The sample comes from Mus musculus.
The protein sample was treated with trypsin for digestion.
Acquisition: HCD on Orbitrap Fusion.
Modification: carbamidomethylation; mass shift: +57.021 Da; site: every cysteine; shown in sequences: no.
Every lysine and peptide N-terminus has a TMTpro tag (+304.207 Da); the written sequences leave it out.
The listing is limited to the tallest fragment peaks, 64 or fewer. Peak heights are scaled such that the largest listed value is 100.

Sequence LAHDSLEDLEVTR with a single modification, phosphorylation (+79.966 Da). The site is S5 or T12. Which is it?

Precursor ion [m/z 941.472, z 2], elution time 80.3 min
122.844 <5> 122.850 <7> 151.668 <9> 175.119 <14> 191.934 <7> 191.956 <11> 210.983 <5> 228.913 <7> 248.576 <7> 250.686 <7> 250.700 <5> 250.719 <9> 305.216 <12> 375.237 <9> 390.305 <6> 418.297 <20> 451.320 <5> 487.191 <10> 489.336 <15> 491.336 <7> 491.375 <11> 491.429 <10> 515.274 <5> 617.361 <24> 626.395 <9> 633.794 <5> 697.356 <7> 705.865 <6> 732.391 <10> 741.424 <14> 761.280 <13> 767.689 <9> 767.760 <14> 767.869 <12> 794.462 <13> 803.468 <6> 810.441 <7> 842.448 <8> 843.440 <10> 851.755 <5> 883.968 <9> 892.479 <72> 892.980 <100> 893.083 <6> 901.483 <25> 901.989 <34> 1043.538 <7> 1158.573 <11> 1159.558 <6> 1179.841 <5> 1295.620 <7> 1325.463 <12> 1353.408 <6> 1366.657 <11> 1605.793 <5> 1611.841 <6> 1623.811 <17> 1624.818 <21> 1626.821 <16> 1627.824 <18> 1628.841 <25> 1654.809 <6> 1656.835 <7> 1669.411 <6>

The fragment evidence, y3 at 375.237, y5 at 617.361 and y6 at 732.391, agrees with S5 but not with T12. So it is S5: LAHDS(ph)LEDLEVTR.

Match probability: 0.99
What each peak is:
175.119  y1
375.237  y3
617.361  y5
732.391  y6
418.297  b1
489.336  b2
626.395  b3
741.424  b4
1043.538  y9-98
1158.573  y10-98
1295.620  y11-98
1366.657  y12-98
810.441  b5-98
390.305  a1
892.479  p-98(2+)
305.216  intact tag
892.980  p-98(2+) isotope